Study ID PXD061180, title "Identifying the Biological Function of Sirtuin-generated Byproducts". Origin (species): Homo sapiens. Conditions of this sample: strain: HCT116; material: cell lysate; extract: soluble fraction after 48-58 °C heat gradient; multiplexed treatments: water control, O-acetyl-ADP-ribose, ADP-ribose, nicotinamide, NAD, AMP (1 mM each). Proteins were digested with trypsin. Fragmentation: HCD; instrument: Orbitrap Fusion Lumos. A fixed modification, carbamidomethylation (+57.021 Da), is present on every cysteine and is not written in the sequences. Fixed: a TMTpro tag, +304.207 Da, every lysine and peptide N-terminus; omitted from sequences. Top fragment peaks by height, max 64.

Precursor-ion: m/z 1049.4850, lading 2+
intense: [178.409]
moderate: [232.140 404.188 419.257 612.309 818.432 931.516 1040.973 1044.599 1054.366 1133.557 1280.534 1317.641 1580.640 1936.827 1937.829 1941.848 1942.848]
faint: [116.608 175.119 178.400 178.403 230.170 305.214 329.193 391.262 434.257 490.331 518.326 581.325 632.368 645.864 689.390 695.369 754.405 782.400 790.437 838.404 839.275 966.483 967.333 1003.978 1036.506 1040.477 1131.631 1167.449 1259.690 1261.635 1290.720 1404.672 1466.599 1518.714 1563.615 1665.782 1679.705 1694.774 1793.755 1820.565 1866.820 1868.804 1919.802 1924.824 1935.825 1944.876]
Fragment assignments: y1+ (175.119) | y2+ (232.140) | y4+ (404.188) | y7+ (839.275) | y9+ (967.333) | y10+ (1054.366) | y11+ (1167.449) | y12+ (1280.534) | y14+ (1466.599) | y15+ (1580.640) | y16+ (1679.705) | b1+ (419.257) | b2+ (518.326) | b3+ (632.368) | b4+ (689.390) | b5+ (818.432) | b6+ (931.516) | b7+ (1044.599) | b8+ (1131.631) | b10+ (1259.690) | b13+ (1694.774) | b15+ (1866.820) | y15-NH3+ (1563.615) | a1+ (391.262) | a2+ (490.331) | a5+ (790.437) | parent-H2O++ (1040.477) | parent-NH3++ (1040.973) | cleaved tag (305.214)
Possible peptides:
1. NVNGELLSGACCDGDGR, almost certain, 99%
Mods: only the fixed ones | Theoretical neutral mass: 2096.9540 Da | Matched intensity: 48% | Bonds covered: 12 of 16 | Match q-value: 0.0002 | Source protein: Protein jagged-2 (JAG2, Q9Y219) | Residues the ladder does not order: G9-A10, C11-D13, G14-D15